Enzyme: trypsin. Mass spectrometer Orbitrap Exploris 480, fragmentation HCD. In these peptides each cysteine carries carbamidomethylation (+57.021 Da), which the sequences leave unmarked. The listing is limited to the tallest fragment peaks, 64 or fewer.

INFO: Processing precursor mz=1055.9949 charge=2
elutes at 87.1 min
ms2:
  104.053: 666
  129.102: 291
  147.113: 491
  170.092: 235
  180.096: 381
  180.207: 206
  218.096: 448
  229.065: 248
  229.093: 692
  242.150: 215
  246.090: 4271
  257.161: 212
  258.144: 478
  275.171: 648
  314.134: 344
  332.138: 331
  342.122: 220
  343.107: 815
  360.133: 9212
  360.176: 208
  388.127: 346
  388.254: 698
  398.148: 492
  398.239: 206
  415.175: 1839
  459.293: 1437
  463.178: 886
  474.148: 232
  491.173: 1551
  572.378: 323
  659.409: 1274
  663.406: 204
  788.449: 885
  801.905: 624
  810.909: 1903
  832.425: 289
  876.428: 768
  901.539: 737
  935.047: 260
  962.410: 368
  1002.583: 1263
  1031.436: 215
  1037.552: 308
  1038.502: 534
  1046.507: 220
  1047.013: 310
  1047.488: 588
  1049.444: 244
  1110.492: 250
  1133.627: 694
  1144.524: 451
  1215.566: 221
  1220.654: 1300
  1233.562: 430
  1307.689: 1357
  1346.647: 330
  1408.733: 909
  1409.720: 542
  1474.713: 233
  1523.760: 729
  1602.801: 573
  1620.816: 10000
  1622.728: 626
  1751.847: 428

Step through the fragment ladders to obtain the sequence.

In neutral form, the 2+ precursor at m/z 1055.9949 has a mass of 2109.975 Da.

Start at 19.018 (water plus a proton) and follow the y series from the C-terminus:
y1 147.113: +128.095 = K
y2 275.171: +128.058 = Q
y3 388.254: +113.083 = L/I
y4 459.293: +71.039 = A
y5 572.378: +113.085 = L/I
y6 659.409: +87.031 = S
y7 788.449: +129.040 = E
y8 901.539: +113.090 = L/I
y9 1002.583: +101.044 = T
y10 1133.627: +131.044 = M
y11 1220.654: +87.027 = S
y12 1307.689: +87.035 = S
y13 1408.733: +101.044 = T
y14 1523.760: +115.027 = D
y15 1620.816: +97.056 = P
y16 1751.847: +131.031 = M
From the last y ion to the whole peptide (MH+): 359.14 = a gap, left open

b series, read from the N-terminus, beginning at a proton (1.007):
b2 246.090: +245.083 = possibly M + N (order not shown)
b3 360.133: +114.043 = N
b4 491.173: +131.040 = M

That gives <245.083>NMPDTSSMTLESLALQK; these steps do not settle the rest. I and L are not distinguished.

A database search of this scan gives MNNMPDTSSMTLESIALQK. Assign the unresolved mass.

- MN: calculated 245.083, observed 245.083
Its calculated mass is 2109.974 Da, and the precursor gives 2109.975.

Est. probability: 99%
Ions assigned: 1620.816 [y15+], 360.133 [b3+], 246.090 [b2+], 810.909 [y15++], 491.173 [b4+], 459.293 [y4+], 1307.689 [y12+], 1220.654 [y11+], 659.409 [y6+], 1002.583 [y9+], 1408.733 [y13+], 463.178 [a4+], 788.449 [y7+], 343.107 [b3-NH3+], 876.428 [y16++], 901.539 [y8+], 1523.760 [y14+], 388.254 [y3+], 1133.627 [y10+], 229.093 [int. NN], 104.053 [M immonium], 275.171 [y2+], 801.905 [y15-H2O++], 1047.488 [p-NH3++], 1602.801 [y15-H2O+], 147.113 [y1+], 258.144 [y2-NH3+], 218.096 [a2+], 1751.847 [y16+], 314.134 [int. PDT], 332.138 [a3+], 572.378 [y5+], 129.102 [y1-H2O+], 229.065 [b2-NH3+], 474.148 [b4-NH3+], 342.122 [b3-H2O+], 242.150 [int. LQ], 257.161 [y2-H2O+]